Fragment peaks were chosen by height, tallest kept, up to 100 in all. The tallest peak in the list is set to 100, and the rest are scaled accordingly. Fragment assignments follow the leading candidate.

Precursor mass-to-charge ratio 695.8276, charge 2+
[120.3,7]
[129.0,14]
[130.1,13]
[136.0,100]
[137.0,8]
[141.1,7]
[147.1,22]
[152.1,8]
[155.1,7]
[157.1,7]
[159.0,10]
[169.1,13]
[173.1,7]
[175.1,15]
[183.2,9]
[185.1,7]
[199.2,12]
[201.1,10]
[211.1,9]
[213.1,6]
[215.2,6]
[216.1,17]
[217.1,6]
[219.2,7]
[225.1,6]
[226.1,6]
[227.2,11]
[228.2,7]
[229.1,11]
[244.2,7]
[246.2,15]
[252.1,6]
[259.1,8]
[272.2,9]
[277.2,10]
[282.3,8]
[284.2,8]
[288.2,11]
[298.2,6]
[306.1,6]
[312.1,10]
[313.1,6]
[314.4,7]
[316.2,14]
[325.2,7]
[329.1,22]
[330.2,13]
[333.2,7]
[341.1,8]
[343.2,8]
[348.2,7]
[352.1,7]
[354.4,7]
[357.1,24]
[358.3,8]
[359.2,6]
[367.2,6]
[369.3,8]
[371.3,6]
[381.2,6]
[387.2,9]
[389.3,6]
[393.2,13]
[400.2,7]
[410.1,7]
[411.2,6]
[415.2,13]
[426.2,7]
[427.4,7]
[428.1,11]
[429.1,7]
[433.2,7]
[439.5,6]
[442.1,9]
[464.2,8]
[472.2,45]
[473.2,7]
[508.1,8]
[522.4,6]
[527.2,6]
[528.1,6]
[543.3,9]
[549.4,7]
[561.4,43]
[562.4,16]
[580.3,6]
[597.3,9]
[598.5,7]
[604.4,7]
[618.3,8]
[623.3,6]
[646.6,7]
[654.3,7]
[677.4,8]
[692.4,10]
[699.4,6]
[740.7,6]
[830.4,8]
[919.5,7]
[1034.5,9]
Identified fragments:
147.1 → y1
246.2 → y2
393.2 → y3
464.2 → y4
561.4 → y5
692.4 → y6
919.5 → y8
1034.5 → y9
357.1 → b2
472.2 → b3
699.4 → b5
830.4 → b6
129.0 → y1-18
229.1 → y2-17
329.1 → a2
358.3 → b2 M+1
473.2 → b3 M+1
562.4 → y5 M+1
ID: LY[+79.9663]DLNMPAFVK
Confidence: 99%
Runners-up: -
Chemical formula: C62H96N13O19PS; Calculated mass: 1389.6404 Da; Mass error: +0.2 ppm; Share of listed intensity explained: 28%; Cleavages seen: 8 of 10; Source protein: SH2/SH3 adapter protein Nck1 (Nck1, Q99M51); Protein's organism: Mus musculus; Residues whose order the peaks leave open: L1-Y2, L4-N5

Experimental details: Sample organism: Mus musculus. Acquisition instrument: Orbitrap Fusion Lumos. Fragment tolerance: 0.5 m/z.